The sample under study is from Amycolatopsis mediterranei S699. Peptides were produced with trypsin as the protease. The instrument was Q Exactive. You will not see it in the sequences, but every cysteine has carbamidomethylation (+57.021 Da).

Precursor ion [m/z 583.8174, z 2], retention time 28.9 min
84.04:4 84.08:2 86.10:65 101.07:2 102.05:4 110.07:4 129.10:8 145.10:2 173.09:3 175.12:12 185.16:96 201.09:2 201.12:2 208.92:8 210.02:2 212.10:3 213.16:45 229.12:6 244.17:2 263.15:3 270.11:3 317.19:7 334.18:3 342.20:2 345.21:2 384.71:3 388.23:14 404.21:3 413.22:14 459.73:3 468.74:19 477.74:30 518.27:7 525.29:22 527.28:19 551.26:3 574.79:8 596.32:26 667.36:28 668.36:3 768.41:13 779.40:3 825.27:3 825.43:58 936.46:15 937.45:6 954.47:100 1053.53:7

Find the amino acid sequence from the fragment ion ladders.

The neutral mass is 1165.620 Da for the 2+ precursor at m/z 583.8174.

y series read C-terminus first; origin at water plus a proton (19.018):
y1 175.12: +156.10 = R
y3 317.19: +142.07 = perhaps A + A
y4 388.23: +71.04 = A
y5 525.29: +137.06 = H
y6 596.32: +71.03 = A
y7 667.36: +71.04 = A
y8 768.41: +101.05 = T
y9 825.43: +57.02 = G
y10 954.47: +129.04 = E
y11 1053.53: +99.06 = V
Taking the last y ion from MH+ leaves 113.10 = L/I

b ladder, starting at 1.007 for a proton, read from the N-terminus:
b2 213.16: +212.15 = possibly L/I + V (order not shown)
b3 342.20: +129.04 = E
b 779.40: +437.20 = a gap of unknown composition

From these steps alone: LVEGTAAHA[gap 142.07]R. Each L may be isoleucine.

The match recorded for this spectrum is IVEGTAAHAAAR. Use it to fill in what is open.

Gap 142.07 -> AA (142.074)
The whole peptide comes to 1165.620 Da, against 1165.620 measured.

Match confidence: near certain, 99%
Matched peaks:
immonium E-H2O: 84.04
immonium L/I: 86.10
immonium E: 102.05
immonium H: 110.07
internal TA-CO: 145.10
internal TA: 173.09
y1: 175.12
a2: 185.16
internal VE-CO: 201.12
b2: 213.16
internal VE: 229.12
y3: 317.19
y7(2+): 334.18
b3: 342.20
y8(2+): 384.71
y4: 388.23
y9-H2O(2+): 404.21
y9(2+): 413.22
y10-H2O(2+): 468.74
y10(2+): 477.74
y11-H2O(2+): 518.27
y5: 525.29
y11(2+): 527.28
y6: 596.32
y7: 667.36
y8: 768.41
b8: 779.40
y9: 825.43
y10-H2O: 936.46
y10-NH3: 937.45
y10: 954.47
y11: 1053.53